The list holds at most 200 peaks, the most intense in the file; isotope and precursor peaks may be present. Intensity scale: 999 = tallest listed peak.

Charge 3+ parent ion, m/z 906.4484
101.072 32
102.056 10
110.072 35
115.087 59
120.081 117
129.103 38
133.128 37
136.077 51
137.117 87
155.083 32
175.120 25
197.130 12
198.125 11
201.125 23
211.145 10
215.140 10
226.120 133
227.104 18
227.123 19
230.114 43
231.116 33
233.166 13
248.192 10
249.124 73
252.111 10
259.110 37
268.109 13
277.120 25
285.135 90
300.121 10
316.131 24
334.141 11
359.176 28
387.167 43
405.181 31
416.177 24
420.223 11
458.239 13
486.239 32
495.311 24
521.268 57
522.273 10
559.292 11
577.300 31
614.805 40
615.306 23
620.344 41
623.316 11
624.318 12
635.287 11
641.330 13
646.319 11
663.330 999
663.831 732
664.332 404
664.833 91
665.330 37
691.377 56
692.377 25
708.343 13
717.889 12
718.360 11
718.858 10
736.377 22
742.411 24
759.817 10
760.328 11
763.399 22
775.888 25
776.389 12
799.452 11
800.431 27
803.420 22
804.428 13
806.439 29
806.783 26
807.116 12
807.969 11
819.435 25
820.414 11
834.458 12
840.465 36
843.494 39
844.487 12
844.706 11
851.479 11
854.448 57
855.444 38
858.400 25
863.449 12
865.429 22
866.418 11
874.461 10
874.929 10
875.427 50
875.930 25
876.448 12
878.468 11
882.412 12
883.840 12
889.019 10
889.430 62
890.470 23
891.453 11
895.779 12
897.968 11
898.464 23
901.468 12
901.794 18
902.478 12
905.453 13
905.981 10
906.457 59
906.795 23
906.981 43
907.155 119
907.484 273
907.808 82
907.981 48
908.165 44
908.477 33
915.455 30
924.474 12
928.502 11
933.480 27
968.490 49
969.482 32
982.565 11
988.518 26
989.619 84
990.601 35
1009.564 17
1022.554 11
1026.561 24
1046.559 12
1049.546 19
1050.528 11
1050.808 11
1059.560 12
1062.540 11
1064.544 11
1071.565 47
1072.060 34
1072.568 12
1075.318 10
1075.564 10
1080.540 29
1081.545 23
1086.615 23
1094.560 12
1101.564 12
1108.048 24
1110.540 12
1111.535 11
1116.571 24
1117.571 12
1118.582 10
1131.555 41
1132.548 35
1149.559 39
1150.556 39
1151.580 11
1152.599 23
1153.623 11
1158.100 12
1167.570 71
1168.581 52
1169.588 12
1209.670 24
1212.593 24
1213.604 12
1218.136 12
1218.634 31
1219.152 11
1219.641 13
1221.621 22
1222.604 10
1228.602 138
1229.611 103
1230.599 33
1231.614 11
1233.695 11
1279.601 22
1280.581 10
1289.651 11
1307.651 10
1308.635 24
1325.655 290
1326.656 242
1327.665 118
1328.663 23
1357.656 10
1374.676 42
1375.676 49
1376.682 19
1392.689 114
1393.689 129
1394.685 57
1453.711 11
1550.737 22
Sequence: EFGAVSKVDFSPQPPYNYAVTASSR
Reliability: 99%
Mods: none; Elemental formula: C123H181N31O39; Calculated monoisotopic mass: 2716.3133 Da; Precursor error: +3.7 ppm; Explained intensity: 63%; Bond coverage: 17 of 24; Precursor neutral mass: 2716.323 Da; Order not fixed by the main ion series: E1-F2, V5-D9, A22-S24
Ions assigned: 663.330 (y_12^2+), 663.831 (y_12^2+ M+1), 664.332 (y_12^2+ M+2), 1325.655 (y_12), 1326.656 (y_12 M+1), 1228.602 (y_11), 226.120 (int PQ), 1393.689 (b_13 M+1), 1327.665 (y_12 M+2), 120.081 (imm. F), 1392.689 (b_13), 1229.611 (y_11 M+1), 664.833 (y_12^2+ M+3), 249.124 (a_2), 1167.570 (b_11), 521.268 (y_5), 854.448 (y_8), 1394.685 (b_13 M+2), 691.377 (y_7), 1168.581 (b_11 M+1), 136.077 (imm. Y), 875.427 (b_16^2+), 968.490 (y_9), 1375.676 (b_13-NH3), 387.167 (b_4-H2O), 1374.676 (b_13-H2O), 620.344 (y_6), 1131.555 (y_10), 614.805 (y_11^2+), 1149.559 (b_21^2+), 855.444 (y_8 M+1), 259.110 (b_2-H2O), 101.072 (imm. Q), 486.239 (b_5-H2O), 405.181 (b_4), 915.455 (b_9-H2O), 1080.540 (b_10), 800.431 (b_8-H2O), 933.480 (b_9), 775.888 (y_14^2+), 875.930 (b_16^2+ M+1), 692.377 (y_7 M+1), 175.120 (y_1), 277.120 (b_2), 1308.635 (y_12-NH3), 1212.593 (y_23-NH3^2+), 316.131 (b_3-H2O), 1081.545 (b_10 M+1), 201.125 (int VT), 615.306 (y_11^2+ M+1), 1328.663 (y_12 M+3), 736.377 (b_14-H2O^2+), 1550.737 (y_14), 1376.682 (b_13-NH3 M+1), 227.123 (int PQ M+1), 708.343 (int PYNYAV), 458.239 (b_9-H2O^2+), 776.389 (y_14^2+ M+1), 1169.588 (b_11 M+2), 334.141 (b_3), 866.418 (b_16-H2O^2+), 1453.711 (y_13), 420.223 (y_4), 1062.540 (b_10-H2O), 198.125 (int PQ-CO), 718.360 (y_13-H2O^2+), 635.287 (int PPYNY), 102.056 (a_1), 1307.651 (y_12-H2O), 718.858 (y_13-H2O^2+ M+1), 522.273 (y_5 M+1)

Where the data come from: The origin of the sample is Homo sapiens. Sample details: extract: whole proteome; method: triplex SILAC (light/medium/heavy), basic reversed-phase fractionation, Q Exactive; silac mix: light DMSO, medium lenalidomide 1 uM, heavy lenalidomide 10 uM; fraction: 13. The sample was digested using trypsin. The fragmentation method was HCD.